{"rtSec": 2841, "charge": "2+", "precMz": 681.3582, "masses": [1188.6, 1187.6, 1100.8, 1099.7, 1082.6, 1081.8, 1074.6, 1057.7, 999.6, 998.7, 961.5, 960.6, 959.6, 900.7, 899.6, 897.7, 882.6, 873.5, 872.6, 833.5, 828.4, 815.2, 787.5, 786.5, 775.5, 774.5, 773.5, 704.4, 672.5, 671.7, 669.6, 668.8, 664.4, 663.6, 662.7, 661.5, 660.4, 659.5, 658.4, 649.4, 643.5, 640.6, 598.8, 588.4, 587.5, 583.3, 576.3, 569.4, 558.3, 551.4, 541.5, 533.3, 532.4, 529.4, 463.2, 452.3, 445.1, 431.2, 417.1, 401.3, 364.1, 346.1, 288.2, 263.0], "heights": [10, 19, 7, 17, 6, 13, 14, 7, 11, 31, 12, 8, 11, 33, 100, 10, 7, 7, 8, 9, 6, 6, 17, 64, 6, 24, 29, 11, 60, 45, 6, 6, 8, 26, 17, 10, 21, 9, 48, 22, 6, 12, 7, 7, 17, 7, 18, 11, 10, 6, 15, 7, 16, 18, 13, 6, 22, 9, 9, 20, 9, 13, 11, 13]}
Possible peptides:
* M(+15.99)DTVLQEQLLR	confident
Molecular formula: C57H100N16O20S; Error: -0.1 ppm; Backbone bonds with an ion: 9 of 10; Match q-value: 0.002; Neutral mass: 1360.702 Da; Termini: one end was not made by the enzyme
Fragment ions: y2 at 288.2, y3 at 401.3, y4 at 529.4, y5 at 658.4, y6 at 786.5, y7 at 899.6, y8 at 998.7, y9 at 1099.7, b2 at 263.0, b3 at 364.1, b4 at 463.2, b5 at 576.3, b6 at 704.4, b7 at 833.5, b8 at 961.5, b9 at 1074.6, b10 at 1187.6, y7-NH3 at 882.6, y10-H2O 2+ at 598.8, b3-H2O at 346.1, b4-H2O at 445.1, b5-H2O at 558.3, precursor-H2O 2+ at 672.5, y5 M+1 at 659.5, y6 M+1 at 787.5, y7 M+1 at 900.7, y8 M+1 at 999.6, y9 M+1 at 1100.8, b10 M+1 at 1188.6

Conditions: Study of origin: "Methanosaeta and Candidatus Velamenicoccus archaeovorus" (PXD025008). For digestion, trypsin was used. How were the spectra acquired? On LTQ Orbitrap Velos, using CID. MS2 resolution: low (0.5 m/z tolerance).